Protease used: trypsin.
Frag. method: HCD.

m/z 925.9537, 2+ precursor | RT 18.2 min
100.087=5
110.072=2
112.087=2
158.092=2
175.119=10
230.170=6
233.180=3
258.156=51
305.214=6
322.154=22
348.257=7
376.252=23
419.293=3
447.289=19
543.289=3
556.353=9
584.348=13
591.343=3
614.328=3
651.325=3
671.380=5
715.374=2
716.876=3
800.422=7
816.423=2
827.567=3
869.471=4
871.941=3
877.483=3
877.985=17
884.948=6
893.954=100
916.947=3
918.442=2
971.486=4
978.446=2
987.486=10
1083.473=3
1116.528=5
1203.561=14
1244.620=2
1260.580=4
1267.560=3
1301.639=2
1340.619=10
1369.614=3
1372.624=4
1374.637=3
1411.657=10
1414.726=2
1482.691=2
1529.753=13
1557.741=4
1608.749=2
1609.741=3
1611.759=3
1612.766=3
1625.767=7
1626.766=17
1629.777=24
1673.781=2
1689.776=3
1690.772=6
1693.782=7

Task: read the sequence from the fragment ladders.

Precursor m/z = 925.9537, charge = 2+, neutral mass = 1849.893 Da.

y series, C-terminal residue first, counted from water plus a proton (19.018):
y1 175.119: +156.101 = R
y2 322.154: +147.035 = M(+15.99)
y? 1267.560: +945.406 = residues not identified by this step
From the last y ion up to MH+: 583.34 = residues not identified by this step

b series, N-terminal end first, starting from the mass of a proton (1.007):
b1 376.252: +375.245 = A with the terminal +304.21
b2 447.289: +71.037 = A
b3 584.348: +137.059 = H
b4 671.380: +87.032 = S
b5 800.422: +129.042 = E
b7 971.486: +171.064 = possibly G + N (order not shown)
b? 1244.620: +273.134 = possibly C(+57.02) + L/I (order not shown)
b? 1301.639: +57.019 = G
b? 1414.726: +113.087 = L/I
b? 1529.753: +115.027 = D
Gap from the last b ion to MH+ - H2O: 303.14 = possibly M(+15.99) + R (order not shown)

Sequence with mass gaps: [TMTpro]-AAHSE{171.064}{273.134}GLDM[Oxidation]R. Each L may be isoleucine.

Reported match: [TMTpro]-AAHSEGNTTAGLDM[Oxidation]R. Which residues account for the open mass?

GN accounts for the 171.064 gap (calc. 171.064).
TTA accounts for the 273.134 gap (calc. 273.132).
Its calculated mass is 1849.891 Da, and the precursor gives 1849.893.

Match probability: 99%
Fragment matches: 175.119: y1; 322.154: y2; 1267.560: y12; 376.252: b1; 447.289: b2; 584.348: b3; 671.380: b4; 800.422: b5; 971.486: b7; 1244.620: b10; 1301.639: b11; 651.325: b11++; 1414.726: b12; 1529.753: b13; 158.092: y1-NH3; 258.156: y2-CH4SO; 543.289: y5-CH4SO; 614.328: y6-CH4SO; 715.374: y7-CH4SO; 816.423: y8-CH4SO; 987.486: y10-CH4SO; 1116.528: y11-CH4SO; 1203.561: y12-CH4SO; 1340.619: y13-CH4SO; 1411.657: y14-CH4SO; 348.257: a1; 419.293: a2; 556.353: a3; 893.954: precursor-CH4SO++; 916.947: precursor-H2O++; 110.072: immonium H; 112.087: immonium R-NH3; 305.214: cleaved tag